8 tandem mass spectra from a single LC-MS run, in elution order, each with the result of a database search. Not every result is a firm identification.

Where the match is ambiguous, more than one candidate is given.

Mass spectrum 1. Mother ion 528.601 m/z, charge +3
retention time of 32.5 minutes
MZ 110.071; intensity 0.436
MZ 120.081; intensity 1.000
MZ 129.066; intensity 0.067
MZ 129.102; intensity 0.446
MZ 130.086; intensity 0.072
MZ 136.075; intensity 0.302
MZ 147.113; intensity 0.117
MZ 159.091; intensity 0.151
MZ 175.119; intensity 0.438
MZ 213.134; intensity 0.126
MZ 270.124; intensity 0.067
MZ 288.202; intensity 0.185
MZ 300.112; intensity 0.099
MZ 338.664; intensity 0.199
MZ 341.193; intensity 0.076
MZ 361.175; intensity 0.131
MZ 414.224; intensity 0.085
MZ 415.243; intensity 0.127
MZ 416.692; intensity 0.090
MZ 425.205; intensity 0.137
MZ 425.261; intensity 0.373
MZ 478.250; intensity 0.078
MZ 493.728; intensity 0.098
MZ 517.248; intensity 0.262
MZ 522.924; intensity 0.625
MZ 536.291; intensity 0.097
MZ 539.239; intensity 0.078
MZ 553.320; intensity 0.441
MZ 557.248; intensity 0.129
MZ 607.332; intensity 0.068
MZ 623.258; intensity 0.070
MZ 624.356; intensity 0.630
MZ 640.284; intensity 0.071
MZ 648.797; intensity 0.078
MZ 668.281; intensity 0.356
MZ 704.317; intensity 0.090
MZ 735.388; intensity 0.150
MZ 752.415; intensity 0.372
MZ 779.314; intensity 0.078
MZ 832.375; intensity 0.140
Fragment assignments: [(110.07, "imm(H)"), (120.08, "imm(F)"), (175.12, "y1"), (213.13, "y3^2+"), (270.12, "b4-H2O^2+"), (288.20, "y2"), (300.11, "b2"), (416.69, "b6^2+"), (425.26, "y3"), (522.92, "precursor-NH3^3+"), (536.29, "y4-NH3"), (539.24, "b4-H2O"), (553.32, "y4"), (557.25, "b4"), (607.33, "y5-NH3"), (624.36, "y5"), (640.28, "b10-NH3^2+"), (648.80, "b10^2+"), (704.32, "b5"), (735.39, "y6-NH3"), (752.42, "y6"), (832.38, "b6")]
Peptide: C(pyrocam)RKEFQQAQHLR
Confidence: fair

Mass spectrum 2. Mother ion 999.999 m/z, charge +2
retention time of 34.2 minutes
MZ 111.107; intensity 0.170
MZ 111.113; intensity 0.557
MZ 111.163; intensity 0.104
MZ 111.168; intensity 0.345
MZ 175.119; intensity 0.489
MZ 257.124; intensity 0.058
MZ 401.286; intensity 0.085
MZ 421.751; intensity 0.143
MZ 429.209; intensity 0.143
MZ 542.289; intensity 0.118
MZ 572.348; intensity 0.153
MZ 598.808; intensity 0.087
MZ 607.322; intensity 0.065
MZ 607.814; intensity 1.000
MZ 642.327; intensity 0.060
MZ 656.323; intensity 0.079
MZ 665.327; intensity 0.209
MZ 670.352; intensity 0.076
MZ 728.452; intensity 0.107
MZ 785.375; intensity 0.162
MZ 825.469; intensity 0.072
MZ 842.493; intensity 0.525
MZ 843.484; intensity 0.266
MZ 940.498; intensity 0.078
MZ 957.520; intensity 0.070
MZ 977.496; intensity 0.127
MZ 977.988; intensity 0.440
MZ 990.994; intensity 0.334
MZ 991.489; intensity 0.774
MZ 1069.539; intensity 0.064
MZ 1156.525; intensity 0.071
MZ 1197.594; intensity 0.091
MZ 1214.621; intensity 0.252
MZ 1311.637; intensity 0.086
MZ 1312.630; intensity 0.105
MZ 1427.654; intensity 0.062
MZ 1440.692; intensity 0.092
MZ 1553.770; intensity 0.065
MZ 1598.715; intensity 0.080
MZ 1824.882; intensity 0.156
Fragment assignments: [(175.12, "y1"), (257.12, "internal QQ"), (401.29, "y3"), (429.21, "b4"), (542.29, "b5"), (572.35, "y5"), (598.81, "y10-H2O^2+"), (607.81, "y10^2+"), (656.32, "y11-H2O^2+"), (665.33, "y11^2+"), (670.35, "b6"), (728.45, "y6"), (785.38, "b7"), (825.47, "y7-NH3"), (842.49, "y7"), (940.50, "y8-NH3"), (957.52, "y8"), (990.99, "precursor-H2O^2+"), (991.49, "precursor-NH3^2+"), (1069.54, "y9-NH3"), (1197.59, "y10-NH3"), (1214.62, "y10"), (1311.64, "y11-H2O"), (1312.63, "y11-NH3"), (1427.65, "b12"), (1440.69, "y12-NH3"), (1553.77, "y13-NH3"), (1598.72, "b14"), (1824.88, "b16")]
Peptide: TAQQLQN(deam)QQ(deam)DNRGNIIR
Confidence: good
Mods: deamidation on N7 and deamidation on Q9
Bonds covered: 10 of 16
Order not shown by the fragments: T1-Q4, Q8-Q9, G13-N14

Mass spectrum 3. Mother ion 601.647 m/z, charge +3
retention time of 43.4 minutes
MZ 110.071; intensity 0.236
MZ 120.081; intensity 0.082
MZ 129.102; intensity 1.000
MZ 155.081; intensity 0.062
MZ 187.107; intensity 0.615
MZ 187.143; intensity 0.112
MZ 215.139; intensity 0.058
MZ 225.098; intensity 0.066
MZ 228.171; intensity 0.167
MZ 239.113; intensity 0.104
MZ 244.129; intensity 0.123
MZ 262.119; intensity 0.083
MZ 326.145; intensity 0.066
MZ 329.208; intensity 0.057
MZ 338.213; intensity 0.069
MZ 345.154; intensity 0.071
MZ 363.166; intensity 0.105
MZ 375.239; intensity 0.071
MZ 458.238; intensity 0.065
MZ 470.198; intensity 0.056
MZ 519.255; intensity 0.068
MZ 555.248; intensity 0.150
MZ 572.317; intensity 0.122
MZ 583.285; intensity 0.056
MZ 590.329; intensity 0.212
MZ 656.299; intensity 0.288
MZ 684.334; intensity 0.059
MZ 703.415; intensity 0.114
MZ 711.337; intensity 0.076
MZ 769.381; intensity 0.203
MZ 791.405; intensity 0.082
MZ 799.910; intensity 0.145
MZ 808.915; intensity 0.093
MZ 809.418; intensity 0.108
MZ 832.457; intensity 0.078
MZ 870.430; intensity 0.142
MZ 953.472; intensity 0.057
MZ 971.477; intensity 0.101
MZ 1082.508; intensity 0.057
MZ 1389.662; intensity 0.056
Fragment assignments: [(110.07, "imm(H)"), (120.08, "imm(F)"), (155.08, "internal GP"), (187.11, "y2"), (187.14, "internal TI-CO"), (215.14, "internal TI"), (225.10, "internal HS"), (228.17, "b2"), (239.11, "internal TH"), (244.13, "y3"), (262.12, "internal FN"), (326.15, "internal THS"), (345.15, "internal FNT-H2O"), (363.17, "internal FNT"), (375.24, "b3"), (555.25, "y6"), (572.32, "b5-H2O"), (590.33, "b5"), (656.30, "y7"), (703.42, "b6"), (769.38, "y8"), (799.91, "b15-H2O^2+"), (808.92, "b15^2+"), (809.42, "b15^2+ 13C"), (832.46, "b7"), (870.43, "y9"), (953.47, "y10-H2O"), (971.48, "y10"), (1082.51, "y11-H2O")]
Peptide: VKFNTIETTLTHSSGPA
Confidence: firm
Mods: none
Bonds covered: 11 of 16
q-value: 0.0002
Cleavage: one end was not made by the enzyme
Order not shown by the fragments: V1-K2, N4-T5, H12-S14, P16-A17

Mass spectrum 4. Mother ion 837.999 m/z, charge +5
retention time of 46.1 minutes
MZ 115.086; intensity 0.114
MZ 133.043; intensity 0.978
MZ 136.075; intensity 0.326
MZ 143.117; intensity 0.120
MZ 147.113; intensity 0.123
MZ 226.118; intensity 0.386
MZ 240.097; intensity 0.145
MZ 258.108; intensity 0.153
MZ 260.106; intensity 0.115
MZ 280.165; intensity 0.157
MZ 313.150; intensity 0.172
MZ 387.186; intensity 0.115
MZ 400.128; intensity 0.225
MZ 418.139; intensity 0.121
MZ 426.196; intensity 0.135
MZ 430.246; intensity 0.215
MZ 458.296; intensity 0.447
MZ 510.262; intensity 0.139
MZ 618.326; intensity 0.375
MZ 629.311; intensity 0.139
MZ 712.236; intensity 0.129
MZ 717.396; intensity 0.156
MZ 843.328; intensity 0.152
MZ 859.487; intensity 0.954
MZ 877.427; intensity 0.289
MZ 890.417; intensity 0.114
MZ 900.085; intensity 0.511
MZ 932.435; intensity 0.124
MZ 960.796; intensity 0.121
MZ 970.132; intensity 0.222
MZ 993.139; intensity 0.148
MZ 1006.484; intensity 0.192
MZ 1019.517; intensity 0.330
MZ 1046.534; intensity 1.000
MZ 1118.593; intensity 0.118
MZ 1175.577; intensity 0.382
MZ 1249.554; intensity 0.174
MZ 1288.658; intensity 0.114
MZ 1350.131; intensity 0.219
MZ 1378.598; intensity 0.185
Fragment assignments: [(133.04, "imm(C(cam))"), (147.11, "y1"), (226.12, "b2"), (313.15, "b3"), (430.25, "y8^2+"), (510.26, "y9^2+"), (859.49, "y8"), (900.09, "b22^3+"), (932.44, "b23^3+"), (970.13, "b24^3+"), (1006.48, "y17^2+"), (1019.52, "y9"), (1118.59, "y10")]
Peptide: PQSPQQRPPLLQQC(cam)C(cam)NELHQEEPLC(cam)VC(cam)PTLK(cm)GASK
Confidence: speculative

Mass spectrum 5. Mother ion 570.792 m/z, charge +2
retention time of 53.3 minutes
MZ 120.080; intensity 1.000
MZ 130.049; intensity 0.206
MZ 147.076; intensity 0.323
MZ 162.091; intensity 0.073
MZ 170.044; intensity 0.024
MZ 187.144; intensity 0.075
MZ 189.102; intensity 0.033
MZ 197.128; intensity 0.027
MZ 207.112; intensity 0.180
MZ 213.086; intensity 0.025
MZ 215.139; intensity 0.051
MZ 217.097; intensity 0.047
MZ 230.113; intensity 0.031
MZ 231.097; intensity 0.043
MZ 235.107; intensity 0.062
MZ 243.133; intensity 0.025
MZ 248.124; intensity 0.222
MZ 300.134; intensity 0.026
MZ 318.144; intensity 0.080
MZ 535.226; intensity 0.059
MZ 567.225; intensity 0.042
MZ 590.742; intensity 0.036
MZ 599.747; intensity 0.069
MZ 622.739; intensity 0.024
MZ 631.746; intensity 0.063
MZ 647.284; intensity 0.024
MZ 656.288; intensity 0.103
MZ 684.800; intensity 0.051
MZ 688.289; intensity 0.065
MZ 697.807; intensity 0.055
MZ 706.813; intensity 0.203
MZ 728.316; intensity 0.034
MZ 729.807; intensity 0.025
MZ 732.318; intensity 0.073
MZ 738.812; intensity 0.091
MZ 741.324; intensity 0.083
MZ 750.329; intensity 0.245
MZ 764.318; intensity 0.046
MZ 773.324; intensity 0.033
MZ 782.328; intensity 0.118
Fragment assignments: [(120.08, "imm(F)"), (130.05, "y1-NH3"), (147.08, "y1"), (187.14, "internal TL-CO"), (197.13, "internal TL-H2O"), (207.11, "a2"), (215.14, "internal TL"), (217.10, "b2-H2O"), (230.11, "y2-H2O"), (231.10, "y2-NH3"), (235.11, "b2"), (243.13, "internal LE"), (248.12, "y2"), (318.14, "b3-H2O")]
Peptide: FSTLETTLTQ
Confidence: tentative

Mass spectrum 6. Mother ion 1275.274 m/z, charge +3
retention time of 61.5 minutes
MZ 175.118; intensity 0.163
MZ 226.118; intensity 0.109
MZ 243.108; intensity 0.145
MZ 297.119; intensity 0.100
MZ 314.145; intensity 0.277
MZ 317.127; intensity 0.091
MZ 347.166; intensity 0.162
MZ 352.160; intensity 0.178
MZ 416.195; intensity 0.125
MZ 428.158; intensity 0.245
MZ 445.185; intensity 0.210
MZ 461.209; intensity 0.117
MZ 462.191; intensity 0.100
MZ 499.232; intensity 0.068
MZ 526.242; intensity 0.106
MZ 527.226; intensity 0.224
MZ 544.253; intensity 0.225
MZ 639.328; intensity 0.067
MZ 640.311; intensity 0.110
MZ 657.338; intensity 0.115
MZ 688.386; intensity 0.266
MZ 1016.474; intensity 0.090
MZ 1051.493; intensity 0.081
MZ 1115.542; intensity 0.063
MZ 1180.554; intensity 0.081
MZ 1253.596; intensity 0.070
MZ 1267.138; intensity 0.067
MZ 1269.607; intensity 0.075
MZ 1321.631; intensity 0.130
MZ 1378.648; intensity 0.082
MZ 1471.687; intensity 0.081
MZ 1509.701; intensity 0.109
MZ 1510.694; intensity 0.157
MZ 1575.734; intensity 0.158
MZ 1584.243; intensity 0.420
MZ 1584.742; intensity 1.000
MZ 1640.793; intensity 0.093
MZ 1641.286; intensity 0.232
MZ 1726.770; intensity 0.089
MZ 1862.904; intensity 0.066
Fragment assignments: [(175.12, "y1"), (226.12, "internal PQ"), (243.11, "b2"), (297.12, "b3-NH3"), (314.15, "b3"), (317.13, "internal NAM"), (347.17, "y3"), (416.20, "internal NAMV"), (428.16, "b4-NH3"), (445.19, "b4"), (462.19, "y4"), (526.24, "b5-H2O"), (527.23, "b5-NH3"), (544.25, "b5"), (639.33, "b6-H2O"), (640.31, "b6-NH3"), (657.34, "b6"), (1051.49, "y19^2+"), (1253.60, "b11"), (1269.61, "precursor-NH3^3+"), (1321.63, "y25^2+"), (1378.65, "y26^2+"), (1471.69, "y27^2+"), (1510.69, "y14"), (1575.73, "y29-NH3^2+"), (1584.24, "y29^2+"), (1584.74, "y29^2+ 13C"), (1640.79, "y30^2+"), (1641.29, "y30^2+ 13C"), (1726.77, "y16")]
Peptide: QNAMVLPQWNANANAVLYVTDGEAHVQVVNDN(deam)GDR
Confidence: speculative
Other candidates: QNAMVLPQWNANAN(deam)AVLYVTDGEAHVQVVNDNGDR [speculative]; QNAMVLPQWNAN(deam)ANAVLYVTDGEAHVQVVNDNGDR [speculative]
The site of the modification is ambiguous.

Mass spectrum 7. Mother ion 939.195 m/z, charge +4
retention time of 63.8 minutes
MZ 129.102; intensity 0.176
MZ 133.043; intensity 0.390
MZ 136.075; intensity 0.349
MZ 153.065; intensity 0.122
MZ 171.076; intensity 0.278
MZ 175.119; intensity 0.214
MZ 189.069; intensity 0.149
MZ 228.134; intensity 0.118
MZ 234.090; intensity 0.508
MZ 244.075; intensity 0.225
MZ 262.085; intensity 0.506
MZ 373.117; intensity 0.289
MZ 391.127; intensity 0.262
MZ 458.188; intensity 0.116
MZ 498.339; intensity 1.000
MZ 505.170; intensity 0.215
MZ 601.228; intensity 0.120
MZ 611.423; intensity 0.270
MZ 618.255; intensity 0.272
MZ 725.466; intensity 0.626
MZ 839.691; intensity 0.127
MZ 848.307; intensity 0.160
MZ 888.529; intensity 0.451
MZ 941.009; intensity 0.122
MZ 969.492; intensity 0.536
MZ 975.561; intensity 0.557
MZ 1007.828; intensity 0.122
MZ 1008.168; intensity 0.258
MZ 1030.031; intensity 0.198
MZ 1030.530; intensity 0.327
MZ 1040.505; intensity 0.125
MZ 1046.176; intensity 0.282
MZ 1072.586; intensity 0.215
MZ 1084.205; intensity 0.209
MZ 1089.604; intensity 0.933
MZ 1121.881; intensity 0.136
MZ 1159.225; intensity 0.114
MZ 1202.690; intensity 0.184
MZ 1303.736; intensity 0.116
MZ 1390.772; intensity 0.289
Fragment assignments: [(133.04, "a1"), (136.08, "imm(Y)"), (175.12, "y1"), (228.13, "internal NL"), (234.09, "a2"), (244.08, "b2-H2O"), (262.09, "b2"), (373.12, "b3-H2O"), (391.13, "b3"), (458.19, "internal NLDD"), (498.34, "y4"), (505.17, "b4"), (601.23, "b5-NH3"), (611.42, "y5"), (618.26, "b5"), (725.47, "y6"), (848.31, "b7"), (888.53, "y7"), (969.49, "y26^3+"), (975.56, "y8"), (1007.83, "y27^3+"), (1008.17, "y27^3+ 13C"), (1046.18, "y28^3+"), (1072.59, "y9-NH3"), (1089.60, "y9"), (1121.88, "y30^3+"), (1202.69, "y10"), (1303.74, "y11"), (1390.77, "y12")]
Peptide: C(cam)TENLDDPSSADVYKPSLGYISTLNSYNLPILR + a calcium ion in place of two protons (+37.947 Da) (site open)
Confidence: good

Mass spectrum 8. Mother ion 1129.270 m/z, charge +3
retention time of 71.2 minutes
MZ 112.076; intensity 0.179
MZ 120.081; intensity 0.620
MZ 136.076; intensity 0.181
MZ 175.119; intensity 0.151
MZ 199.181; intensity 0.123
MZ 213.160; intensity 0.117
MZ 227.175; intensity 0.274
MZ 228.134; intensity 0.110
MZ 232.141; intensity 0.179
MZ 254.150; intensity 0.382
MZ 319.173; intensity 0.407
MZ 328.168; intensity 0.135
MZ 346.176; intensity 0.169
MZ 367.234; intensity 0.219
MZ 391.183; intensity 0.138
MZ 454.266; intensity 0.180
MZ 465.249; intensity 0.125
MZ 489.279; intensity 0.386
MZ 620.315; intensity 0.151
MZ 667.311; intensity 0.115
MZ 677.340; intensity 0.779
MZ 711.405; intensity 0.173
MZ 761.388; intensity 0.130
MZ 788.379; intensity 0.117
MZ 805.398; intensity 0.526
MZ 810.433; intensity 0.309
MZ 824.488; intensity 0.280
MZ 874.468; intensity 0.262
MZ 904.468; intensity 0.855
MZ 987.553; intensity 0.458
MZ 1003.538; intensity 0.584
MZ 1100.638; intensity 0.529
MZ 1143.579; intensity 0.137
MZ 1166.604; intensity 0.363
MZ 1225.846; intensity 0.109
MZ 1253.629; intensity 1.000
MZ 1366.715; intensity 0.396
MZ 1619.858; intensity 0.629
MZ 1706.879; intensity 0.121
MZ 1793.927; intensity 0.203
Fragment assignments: [(120.08, "imm(F)"), (136.08, "imm(Y)"), (175.12, "y1"), (199.18, "a2"), (227.18, "b2"), (228.13, "internal VQ"), (232.14, "y2"), (254.15, "internal PK(fo)"), (319.17, "y3"), (328.17, "internal PTF-H2O"), (346.18, "internal PTF"), (367.23, "internal PK(fo)I"), (454.27, "internal SPK(fo)I"), (489.28, "y5"), (620.32, "y6"), (667.31, "internal PTFFSS"), (677.34, "y7"), (711.41, "b7"), (788.38, "y8-NH3"), (805.40, "y8"), (810.43, "y15^2+"), (824.49, "b8"), (904.47, "y9"), (987.55, "b9"), (1003.54, "y10"), (1100.64, "b10"), (1143.58, "y21^2+"), (1166.60, "y11"), (1253.63, "y12"), (1366.72, "y13"), (1619.86, "y15"), (1706.88, "y16"), (1793.93, "y17")]
Peptide: LIIEQGGLYLPTFFSSPK(fo)ISYVVQGMGISGR
Confidence: good
Mods: formylation on K18
Bonds covered: 20 of 30
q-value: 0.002
Order not shown by the fragments: I3-G7, P11-F14, P17-K18, G27-I28

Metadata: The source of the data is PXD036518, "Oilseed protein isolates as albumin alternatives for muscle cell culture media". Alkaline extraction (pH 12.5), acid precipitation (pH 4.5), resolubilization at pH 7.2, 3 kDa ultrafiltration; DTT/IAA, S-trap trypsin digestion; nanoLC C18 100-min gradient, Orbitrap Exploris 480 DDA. Experimental condition: organism: Brassica napus; material: rapeseed protein isolate; extract: alkaline extraction, acid precipitation, soluble at pH 7.2, ultrafiltration 3 kDa. Digestion: trypsin. Measured on Orbitrap Exploris 480 (HCD).